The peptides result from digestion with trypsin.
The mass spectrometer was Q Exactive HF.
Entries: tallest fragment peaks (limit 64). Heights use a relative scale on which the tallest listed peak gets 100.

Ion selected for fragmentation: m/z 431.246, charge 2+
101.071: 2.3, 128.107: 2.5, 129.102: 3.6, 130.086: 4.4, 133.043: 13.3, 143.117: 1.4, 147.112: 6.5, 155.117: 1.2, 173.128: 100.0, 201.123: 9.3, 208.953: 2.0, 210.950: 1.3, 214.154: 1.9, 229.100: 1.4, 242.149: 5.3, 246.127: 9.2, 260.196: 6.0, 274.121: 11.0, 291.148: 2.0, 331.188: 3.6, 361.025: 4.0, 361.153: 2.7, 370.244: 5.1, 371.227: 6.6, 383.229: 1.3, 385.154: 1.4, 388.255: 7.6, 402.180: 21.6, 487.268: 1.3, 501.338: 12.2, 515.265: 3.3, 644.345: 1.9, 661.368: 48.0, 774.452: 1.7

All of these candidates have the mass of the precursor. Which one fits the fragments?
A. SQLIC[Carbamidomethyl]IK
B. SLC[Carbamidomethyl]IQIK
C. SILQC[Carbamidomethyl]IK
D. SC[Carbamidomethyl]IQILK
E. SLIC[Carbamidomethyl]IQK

B.

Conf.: 99%
Peak annotations: 101.071 -> imm Q, 129.102 -> y1-H2O, 130.086 -> y1-NH3, 133.043 -> imm C(cam), 147.112 -> y1, 173.128 -> a2, 201.123 -> b2, 214.154 -> IQ-CO internal, 242.149 -> IQ internal, 246.127 -> LC[Carbamidomethyl]-CO internal, 260.196 -> y2, 274.121 -> LC[Carbamidomethyl] internal, 331.188 -> y5²⁺, 361.153 -> b3, 370.244 -> y3-H2O, 371.227 -> y3-NH3, 388.255 -> y3, 402.180 -> C[Carbamidomethyl]IQ internal, 501.338 -> y4, 515.265 -> LC[Carbamidomethyl]IQ internal, 644.345 -> y5-NH3, 661.368 -> y5, 774.452 -> y6